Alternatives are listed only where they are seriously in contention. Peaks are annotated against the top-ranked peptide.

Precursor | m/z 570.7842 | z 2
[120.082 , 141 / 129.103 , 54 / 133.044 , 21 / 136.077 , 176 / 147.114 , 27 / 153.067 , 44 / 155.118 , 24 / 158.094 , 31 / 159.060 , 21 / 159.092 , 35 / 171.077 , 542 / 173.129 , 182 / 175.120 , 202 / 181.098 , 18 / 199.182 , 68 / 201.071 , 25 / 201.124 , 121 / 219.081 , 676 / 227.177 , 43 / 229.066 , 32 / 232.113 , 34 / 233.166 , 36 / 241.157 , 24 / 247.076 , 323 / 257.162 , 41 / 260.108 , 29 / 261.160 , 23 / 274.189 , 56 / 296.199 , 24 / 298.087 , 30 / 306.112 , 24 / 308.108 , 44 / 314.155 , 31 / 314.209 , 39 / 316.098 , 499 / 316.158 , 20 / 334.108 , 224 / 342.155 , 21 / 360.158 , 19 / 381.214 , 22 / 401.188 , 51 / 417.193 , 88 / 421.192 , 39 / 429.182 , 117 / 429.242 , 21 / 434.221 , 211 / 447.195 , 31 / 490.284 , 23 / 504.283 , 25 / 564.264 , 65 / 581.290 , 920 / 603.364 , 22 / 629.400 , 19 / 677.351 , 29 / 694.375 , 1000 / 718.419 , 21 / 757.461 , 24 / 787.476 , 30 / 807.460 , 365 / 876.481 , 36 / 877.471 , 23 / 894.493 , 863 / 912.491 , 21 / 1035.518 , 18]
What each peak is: 175.120 y1, 274.189 y2, 434.221 y3, 581.290 y4, 694.375 y5, 807.460 y6, 894.493 y7, 247.076 b2, 334.108 b3, 447.195 b4, 158.094 y1-NH3, 257.162 y2-NH3, 417.193 y3-NH3, 564.264 y4-NH3, 677.351 y5-NH3, 876.481 y7-H2O, 877.471 y7-NH3, 229.066 b2-H2O, 316.098 b3-H2O, 429.182 b4-H2O, 219.081 a2, 306.112 a3, 173.129 SL-CO internal, 199.182 LL-CO internal, 201.124 SL internal, 227.177 LL internal, 232.113 C(+57.02)V-CO internal, 233.166 LF-CO internal, 260.108 C(+57.02)V internal, 261.160 LF internal, 296.199 SLL-H2O internal, 308.108 FC(+57.02) internal, 314.209 SLL internal, 421.192 LFC(+57.02) internal, 120.082 immonium F, 133.044 immonium C(cam)
Peptide: DMSLLFC(+57.02)VR
Assignment confidence: 0.99
Mods: carbamidomethylation on C7
Backbone bonds with an ion: 7 of 8
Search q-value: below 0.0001
Precursor neutral mass: 1139.554 Da
Stretches of unproven order: D1-M2

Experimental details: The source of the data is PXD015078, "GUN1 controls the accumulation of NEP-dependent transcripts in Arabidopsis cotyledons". Species: Arabidopsis thaliana. Sample details: strain: Col-0; genotype: wild type; material: seedlings (cotyledons); treatment: lincomycin; time: 6 days after sowing; extract: soluble protein fraction. The digesting enzyme was trypsin. Instrument | Q Exactive.